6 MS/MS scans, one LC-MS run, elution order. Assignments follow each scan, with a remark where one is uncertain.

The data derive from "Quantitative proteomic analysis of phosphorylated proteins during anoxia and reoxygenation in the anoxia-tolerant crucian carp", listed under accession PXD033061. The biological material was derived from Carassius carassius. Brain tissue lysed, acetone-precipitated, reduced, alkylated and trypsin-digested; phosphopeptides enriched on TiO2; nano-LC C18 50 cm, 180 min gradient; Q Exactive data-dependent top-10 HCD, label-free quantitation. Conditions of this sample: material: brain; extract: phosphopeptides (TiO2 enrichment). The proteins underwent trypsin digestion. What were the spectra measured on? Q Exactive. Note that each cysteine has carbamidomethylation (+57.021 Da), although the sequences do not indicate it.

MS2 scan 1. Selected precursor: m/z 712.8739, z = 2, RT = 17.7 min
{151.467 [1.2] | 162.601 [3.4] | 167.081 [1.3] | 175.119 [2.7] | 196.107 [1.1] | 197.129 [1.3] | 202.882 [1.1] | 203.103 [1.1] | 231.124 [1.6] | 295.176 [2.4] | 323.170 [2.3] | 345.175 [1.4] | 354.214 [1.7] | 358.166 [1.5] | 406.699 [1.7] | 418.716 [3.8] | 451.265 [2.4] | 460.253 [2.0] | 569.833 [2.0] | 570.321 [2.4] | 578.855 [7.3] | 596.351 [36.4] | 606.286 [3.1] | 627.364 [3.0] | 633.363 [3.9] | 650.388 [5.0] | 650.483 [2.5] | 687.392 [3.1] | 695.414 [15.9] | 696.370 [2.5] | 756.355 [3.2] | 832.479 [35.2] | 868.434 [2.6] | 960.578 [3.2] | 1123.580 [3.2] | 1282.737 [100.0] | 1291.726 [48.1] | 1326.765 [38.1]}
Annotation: 175.119 (y1), 596.351 (y5), 695.414 (y6), 832.479 (y7), 960.578 (y8), 578.855 (y10^2+), 354.214 (y3-17), 323.170 (internal-PQP)
Best match: TS[+79.9663]PVKHVPQPVR, 55% / T[+79.9663]SPVKHVPQPVR, 45%
Precursor neutral mass: 1423.733 Da

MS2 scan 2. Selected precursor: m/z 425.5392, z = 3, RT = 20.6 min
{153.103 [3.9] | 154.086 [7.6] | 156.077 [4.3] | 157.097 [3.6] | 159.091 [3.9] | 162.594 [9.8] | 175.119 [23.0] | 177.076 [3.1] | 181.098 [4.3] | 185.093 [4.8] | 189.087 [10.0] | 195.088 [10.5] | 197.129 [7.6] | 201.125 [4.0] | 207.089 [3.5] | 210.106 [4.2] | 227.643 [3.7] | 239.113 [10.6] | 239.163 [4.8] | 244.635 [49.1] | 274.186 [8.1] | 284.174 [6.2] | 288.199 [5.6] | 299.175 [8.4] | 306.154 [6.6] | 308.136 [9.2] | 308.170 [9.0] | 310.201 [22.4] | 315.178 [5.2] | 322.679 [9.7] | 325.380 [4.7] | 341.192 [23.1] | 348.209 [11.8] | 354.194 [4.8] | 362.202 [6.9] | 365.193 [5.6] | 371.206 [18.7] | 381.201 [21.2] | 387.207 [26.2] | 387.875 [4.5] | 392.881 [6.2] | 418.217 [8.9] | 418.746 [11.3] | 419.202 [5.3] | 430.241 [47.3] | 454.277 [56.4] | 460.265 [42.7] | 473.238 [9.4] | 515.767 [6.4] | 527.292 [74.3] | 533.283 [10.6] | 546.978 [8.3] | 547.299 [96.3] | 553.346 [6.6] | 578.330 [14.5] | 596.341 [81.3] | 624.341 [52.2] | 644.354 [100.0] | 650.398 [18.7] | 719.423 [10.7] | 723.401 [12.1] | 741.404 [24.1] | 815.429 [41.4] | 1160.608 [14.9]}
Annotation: 175.119 (y1), 274.186 (y2), 460.265 (y3), 547.299 (y4), 644.354 (y5), 322.679 (y5^2+), 741.404 (y6), 371.206 (y6^2+), 723.401 (y6-18), 362.202 (y6-18^2+), 533.283 (b5-98), 392.881 (prec-98^3+), 159.091 (immonium W)
Best match: KTHS[+79.9663]PPSWVR, 70% / KT[+79.9663]HSPPSWVR, 30%
Precursor neutral mass: 1273.596 Da

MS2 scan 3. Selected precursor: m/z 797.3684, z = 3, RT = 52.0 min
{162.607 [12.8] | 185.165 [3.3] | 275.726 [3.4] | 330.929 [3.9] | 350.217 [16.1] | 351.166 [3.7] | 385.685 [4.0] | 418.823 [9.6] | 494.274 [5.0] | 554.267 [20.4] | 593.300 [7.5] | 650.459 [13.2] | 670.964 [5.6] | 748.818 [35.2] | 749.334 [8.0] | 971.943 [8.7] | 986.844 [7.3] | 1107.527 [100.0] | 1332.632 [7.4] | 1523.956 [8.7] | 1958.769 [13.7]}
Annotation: 1107.527 (y10), 554.267 (y10^2+), 1332.632 (y12), 350.217 (b3), 494.274 (b5), 971.943 (y19-98^2+), 593.300 (b12-98^2+), 185.165 (a2)
Best match: LVHSGPDKGS[+79.9663]PQPGGELCFATR, 50% / LVHS[+79.9663]GPDKGSPQPGGELCFATR, 10%
Precursor neutral mass: 2389.083 Da

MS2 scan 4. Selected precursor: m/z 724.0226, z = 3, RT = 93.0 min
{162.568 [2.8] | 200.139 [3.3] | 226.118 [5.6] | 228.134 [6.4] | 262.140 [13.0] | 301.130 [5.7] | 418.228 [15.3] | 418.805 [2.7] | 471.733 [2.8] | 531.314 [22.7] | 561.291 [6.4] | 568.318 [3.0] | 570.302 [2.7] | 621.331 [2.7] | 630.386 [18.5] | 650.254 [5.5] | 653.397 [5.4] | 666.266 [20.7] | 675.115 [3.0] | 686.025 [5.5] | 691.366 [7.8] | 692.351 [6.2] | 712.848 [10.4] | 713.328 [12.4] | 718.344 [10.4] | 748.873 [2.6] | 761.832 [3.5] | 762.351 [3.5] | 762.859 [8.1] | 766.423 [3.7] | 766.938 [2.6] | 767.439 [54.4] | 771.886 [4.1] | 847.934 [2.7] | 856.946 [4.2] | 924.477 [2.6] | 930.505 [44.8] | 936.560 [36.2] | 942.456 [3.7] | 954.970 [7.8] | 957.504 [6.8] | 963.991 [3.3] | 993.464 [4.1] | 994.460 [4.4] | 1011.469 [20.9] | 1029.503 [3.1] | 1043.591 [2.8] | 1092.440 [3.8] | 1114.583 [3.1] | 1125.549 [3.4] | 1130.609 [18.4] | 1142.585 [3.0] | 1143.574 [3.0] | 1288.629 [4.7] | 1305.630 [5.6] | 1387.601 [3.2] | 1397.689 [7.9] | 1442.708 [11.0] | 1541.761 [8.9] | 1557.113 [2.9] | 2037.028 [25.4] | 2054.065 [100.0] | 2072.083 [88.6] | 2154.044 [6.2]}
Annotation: 262.140 (y2), 418.228 (y4), 531.314 (y5), 630.386 (y6), 767.439 (y7), 930.505 (y8), 1043.591 (y9), 1130.609 (y10), 954.970 (b17^2+), 621.331 (y11-18^2+), 568.318 (b5-98), 942.456 (b9-98), 471.733 (b9-98^2+), 1029.503 (b10-98), 1142.585 (b11-98), 1305.630 (b12-98), 1442.708 (b13-98), 761.832 (b13-18^2+), 1541.761 (b14-98), 691.366 (prec-98^3+), 718.344 (prec-17^3+)
Best match: QRTLS[+79.9663]TSGESLYHVLGVDK, 40% / QRT[+79.9663]LSTSGESLYHVLGVDK, 20% / QRTLSTS[+79.9663]GESLYHVLGVDK, 20% / QRTLST[+79.9663]SGESLYHVLGVDK, 15%
Protein match: DnaJ homolog subfamily C member 5 (LOC113076448, A0A6P6N773); Precursor neutral mass: 2169.046 Da

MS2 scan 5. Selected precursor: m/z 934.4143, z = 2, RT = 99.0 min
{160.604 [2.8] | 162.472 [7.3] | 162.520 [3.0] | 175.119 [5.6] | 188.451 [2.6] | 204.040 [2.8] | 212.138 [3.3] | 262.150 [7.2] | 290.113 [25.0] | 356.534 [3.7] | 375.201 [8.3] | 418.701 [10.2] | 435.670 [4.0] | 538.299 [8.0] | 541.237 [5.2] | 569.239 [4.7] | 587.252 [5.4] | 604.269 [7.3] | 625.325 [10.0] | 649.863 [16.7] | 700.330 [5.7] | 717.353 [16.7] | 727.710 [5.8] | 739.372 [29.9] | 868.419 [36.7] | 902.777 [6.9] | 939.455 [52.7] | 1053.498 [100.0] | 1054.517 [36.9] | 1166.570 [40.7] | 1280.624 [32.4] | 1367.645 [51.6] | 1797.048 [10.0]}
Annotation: 175.119 (y1), 262.150 (y2), 538.299 (y4), 625.325 (y5), 739.372 (y6), 868.419 (y7), 939.455 (y8), 1053.498 (y9), 1166.570 (y10), 1280.624 (y11), 1367.645 (y12), 290.113 (b3-98), 604.269 (b6-98), 717.353 (b7-98)
Best match: YGS[+79.9663]LSNINAENSYLSR, 99%
Backbone bonds with an ion: 11 of 15; Protein match: LOW QUALITY PROTEIN: protein bassoon (bsnb, A0A6P6QFA5); Precursor neutral mass: 1866.814 Da; Order not fixed by the main ion series: Y1-L4, Y13-L14

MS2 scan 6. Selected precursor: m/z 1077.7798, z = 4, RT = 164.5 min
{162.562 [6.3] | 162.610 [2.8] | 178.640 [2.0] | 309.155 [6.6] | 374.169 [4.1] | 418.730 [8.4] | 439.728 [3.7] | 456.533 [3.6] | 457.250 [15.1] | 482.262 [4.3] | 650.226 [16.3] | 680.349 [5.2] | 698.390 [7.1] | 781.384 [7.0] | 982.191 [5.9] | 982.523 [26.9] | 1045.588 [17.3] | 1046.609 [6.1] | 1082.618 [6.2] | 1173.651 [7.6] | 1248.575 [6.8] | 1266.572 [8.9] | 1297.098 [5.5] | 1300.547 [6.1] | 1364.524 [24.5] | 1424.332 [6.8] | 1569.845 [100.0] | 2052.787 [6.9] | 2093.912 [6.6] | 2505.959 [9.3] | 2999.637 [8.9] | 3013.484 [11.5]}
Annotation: 457.250 (y4), 698.390 (y6), 1045.588 (y9), 1173.651 (y10), 680.349 (y12^2+), 1569.845 (y14), 982.191 (y27^3+), 1364.524 (b11), 1266.572 (b11-98), 309.155 (internal-PPN), 374.169 (internal-PFE), 482.262 (internal-PLAEA)
Best match: RSDS[+79.9663]M[+15.9949]TFLGCIPPNPFEVPLAEAIPLADQPHLLQPNAR, 20% / RS[+79.9663]DSM[+15.9949]TFLGCIPPNPFEVPLAEAIPLADQPHLLQPNAR, 20% / RSDSM[+15.9949]T[+79.9663]FLGCIPPNPFEVPLAEAIPLADQPHLLQPNAR, 15%
Precursor neutral mass: 4307.090 Da